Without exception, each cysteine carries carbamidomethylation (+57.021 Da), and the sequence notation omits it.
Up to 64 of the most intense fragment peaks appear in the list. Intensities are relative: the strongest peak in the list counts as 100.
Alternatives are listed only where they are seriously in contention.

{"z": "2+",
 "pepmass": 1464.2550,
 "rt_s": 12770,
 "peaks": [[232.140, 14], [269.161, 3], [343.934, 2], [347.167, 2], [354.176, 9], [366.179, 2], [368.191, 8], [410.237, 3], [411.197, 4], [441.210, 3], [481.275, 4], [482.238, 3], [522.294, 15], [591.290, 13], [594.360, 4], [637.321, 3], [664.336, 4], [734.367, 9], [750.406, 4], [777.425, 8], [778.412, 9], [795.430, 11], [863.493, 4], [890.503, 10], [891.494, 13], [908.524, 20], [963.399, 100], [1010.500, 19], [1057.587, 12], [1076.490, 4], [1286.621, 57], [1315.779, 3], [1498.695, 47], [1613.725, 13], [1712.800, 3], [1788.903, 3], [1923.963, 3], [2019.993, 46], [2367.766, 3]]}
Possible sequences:
#1 LIAGPAANSLPPIVDPDPLIPCDLMDGR (prob. 0.90)
Modified residues: only the fixed ones | Precursor error: +0.7 ppm | Cleavages seen: 12 of 27 | Protein: Histone acetyltransferase p300 (EP300, Q09472) | Taxon: Homo sapiens | Neutral mass: 2926.495 Da
Labelled peaks: 232.14 = y2, 347.17 = y3, 591.29 = y5, 963.40 = y8, 1076.49 = y9, 1286.62 = y11, 1498.70 = y13, 1613.73 = y14, 1712.80 = y15, 2019.99 = y18, 1010.50 = y18(2+), 594.36 = b7, 795.43 = b9, 908.52 = b10, 777.43 = b9-H2O, 778.41 = b9-NH3, 890.50 = b10-H2O, 891.49 = b10-NH3, 354.18 = int(PAAN), 441.21 = int(PAANS), 522.29 = int(PPIVD), 637.32 = int(PIVDPD)

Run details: The sample under study is from Homo sapiens. The sample: strain: K562; treatment: none (nuclear proteome); extract: nuclear extract, FASP digest; method: label-free, SAX fractionation; fraction: SAX pH 3. The protease used was trypsin. Fragmentation was done with HCD.